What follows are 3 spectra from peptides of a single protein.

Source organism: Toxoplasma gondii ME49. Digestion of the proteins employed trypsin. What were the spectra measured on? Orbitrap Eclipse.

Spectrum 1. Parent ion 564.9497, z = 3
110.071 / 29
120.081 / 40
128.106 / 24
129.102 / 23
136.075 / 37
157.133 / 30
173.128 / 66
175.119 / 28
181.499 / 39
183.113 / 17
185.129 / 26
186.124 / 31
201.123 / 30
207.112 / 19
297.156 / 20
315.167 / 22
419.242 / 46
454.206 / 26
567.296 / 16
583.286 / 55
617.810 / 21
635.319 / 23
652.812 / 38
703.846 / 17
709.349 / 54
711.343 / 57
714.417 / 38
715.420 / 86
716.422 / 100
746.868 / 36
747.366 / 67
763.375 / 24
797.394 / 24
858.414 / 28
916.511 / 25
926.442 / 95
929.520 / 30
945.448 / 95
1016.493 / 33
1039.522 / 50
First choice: VTSTAGHIYQTDFPR
Conf.: very strong, 99%
Fragment annotation:
y1	175.119
y3	419.242
y5	635.319
y6	763.375
y7	926.442
y8	1039.522
y13++	746.868
y14++	797.394
b2	201.123
b13++	711.343
b2-H2O	183.113
a2	173.128
Imm-H	110.071
Imm-F	120.081
Imm-Y	136.075

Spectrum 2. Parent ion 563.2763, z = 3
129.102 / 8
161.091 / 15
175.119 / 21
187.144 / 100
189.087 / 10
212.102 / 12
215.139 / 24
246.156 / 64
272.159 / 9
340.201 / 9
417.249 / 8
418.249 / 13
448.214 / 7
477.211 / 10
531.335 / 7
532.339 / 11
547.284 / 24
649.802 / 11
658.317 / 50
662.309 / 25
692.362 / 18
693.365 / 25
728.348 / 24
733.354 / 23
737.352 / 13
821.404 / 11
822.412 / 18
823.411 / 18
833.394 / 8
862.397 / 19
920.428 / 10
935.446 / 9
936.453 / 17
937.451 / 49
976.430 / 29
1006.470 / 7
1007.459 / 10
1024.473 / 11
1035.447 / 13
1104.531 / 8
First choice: TLGTPNKNEADSVDAR
Conf.: strong, 90%
Fragment annotation:
y1	175.119
y2	246.156
y5	547.284
y6	662.309
y7	733.354
y8	862.397
y9	976.430
y10	1104.531
y12++	658.317
y14++	737.352
b2	215.139
b3	272.159
y12-NH3++	649.802
y14-H2O++	728.348
a2	187.144
int(PN)	212.102
int(PNK)	340.201

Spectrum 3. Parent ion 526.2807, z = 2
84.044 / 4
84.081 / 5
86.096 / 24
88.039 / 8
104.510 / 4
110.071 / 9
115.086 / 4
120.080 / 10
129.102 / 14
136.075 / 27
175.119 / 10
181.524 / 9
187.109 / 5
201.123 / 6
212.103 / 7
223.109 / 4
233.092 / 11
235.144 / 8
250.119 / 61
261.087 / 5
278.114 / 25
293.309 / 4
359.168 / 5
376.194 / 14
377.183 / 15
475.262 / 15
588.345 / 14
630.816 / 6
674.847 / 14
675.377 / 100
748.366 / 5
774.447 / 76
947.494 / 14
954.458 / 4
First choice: NYVSLVSNR
Conf.: very strong, 99%
Fragment annotation:
y1	175.119
y3	376.194
y4	475.262
y5	588.345
y6	675.377
y7	774.447
b2	278.114
b3	377.183
b2-NH3	261.087
b3-H2O	359.168
a2	250.119
int(VS)	187.109
int(SL)	201.123
Imm-L/I	86.096
Imm-Y	136.075

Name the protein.
DNA topoisomerase (TGME49_264450, A0A125YU26).

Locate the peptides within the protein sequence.
VTSTAGHIYQTDFPR (55-69), TLGTPNKNEADSVDAR (165-180), NYVSLVSNR (524-532).

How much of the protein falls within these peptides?
5% of the sequence (40 out of 852 residues).